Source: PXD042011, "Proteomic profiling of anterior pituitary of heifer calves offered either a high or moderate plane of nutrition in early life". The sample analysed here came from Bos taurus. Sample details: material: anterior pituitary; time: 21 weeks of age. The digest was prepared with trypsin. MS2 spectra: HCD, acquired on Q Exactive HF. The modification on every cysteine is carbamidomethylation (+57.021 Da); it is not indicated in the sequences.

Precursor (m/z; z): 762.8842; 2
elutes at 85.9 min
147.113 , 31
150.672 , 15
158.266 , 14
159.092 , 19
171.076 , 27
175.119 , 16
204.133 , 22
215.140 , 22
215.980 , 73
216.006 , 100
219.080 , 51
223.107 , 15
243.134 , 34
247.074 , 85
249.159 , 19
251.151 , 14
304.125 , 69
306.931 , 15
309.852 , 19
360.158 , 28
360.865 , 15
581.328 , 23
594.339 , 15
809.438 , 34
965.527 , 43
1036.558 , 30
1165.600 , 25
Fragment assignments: 247.074 is b2, 219.080 is a2, 965.527 is y9, 243.134 is LE internal, 809.438 is y7, 147.113 is y1, 1036.558 is y10, 360.158 is b3, 1165.600 is y11, 581.328 is y5, 215.140 is LE-CO internal, 204.133 is y2
Rank 1: DMLEAGVLDTYLGK (99%)
Modifications: none | Chemical formula: C67H109N15O23S | Calculated monoisotopic mass: 1523.7541 Da | Precursor error: -0.2 ppm | Intensity explained: 49% | Order not fixed by the main ion series: D1-M2, G6-V7, L8-D9, T10-L12